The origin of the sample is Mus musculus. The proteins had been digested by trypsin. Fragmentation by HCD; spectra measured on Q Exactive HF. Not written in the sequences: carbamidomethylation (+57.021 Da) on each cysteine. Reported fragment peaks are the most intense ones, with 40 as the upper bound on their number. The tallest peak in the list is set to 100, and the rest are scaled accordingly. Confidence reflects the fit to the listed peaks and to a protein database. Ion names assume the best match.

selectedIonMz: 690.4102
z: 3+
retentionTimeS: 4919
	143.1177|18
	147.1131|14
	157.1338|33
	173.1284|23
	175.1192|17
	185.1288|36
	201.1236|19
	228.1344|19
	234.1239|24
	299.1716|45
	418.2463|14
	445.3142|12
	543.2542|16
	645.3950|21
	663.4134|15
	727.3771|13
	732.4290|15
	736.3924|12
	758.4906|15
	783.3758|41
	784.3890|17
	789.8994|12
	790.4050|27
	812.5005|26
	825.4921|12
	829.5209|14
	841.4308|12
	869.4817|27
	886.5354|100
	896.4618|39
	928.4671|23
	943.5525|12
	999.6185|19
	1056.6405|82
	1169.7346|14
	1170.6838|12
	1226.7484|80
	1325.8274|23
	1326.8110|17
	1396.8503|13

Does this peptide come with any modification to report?
The answer is no.

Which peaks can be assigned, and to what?
m/z 147.1131: y1
m/z 157.1338: a2
m/z 185.1288: b2
m/z 228.1344: int GGL
m/z 299.1716: b3
m/z 445.3142: y4
m/z 543.2542: b6-NH3
m/z 645.3950: y6
m/z 663.4134: y14 2+
m/z 727.3771: b8-NH3
m/z 758.4906: y7
m/z 812.5005: y18 2+
m/z 829.5209: y8
m/z 886.5354: y9
m/z 999.6185: y10
m/z 1056.6405: y11
m/z 1169.7346: y12
m/z 1226.7484: y13
m/z 1325.8274: y14
m/z 1396.8503: y15

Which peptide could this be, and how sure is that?
#1 LANFGGLAVGLGIGALAEVAKK	0.99

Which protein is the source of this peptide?
Atypical kinase COQ8A, mitochondrial (Coq8a, Q60936), residues 211 to 232.

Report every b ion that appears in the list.
b2 and b3.

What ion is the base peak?
m/z 886.5354 is due to y9, that is, the last 9 residues (GALAEVAKK), charge 1+.

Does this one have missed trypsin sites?
missed=1; after K21.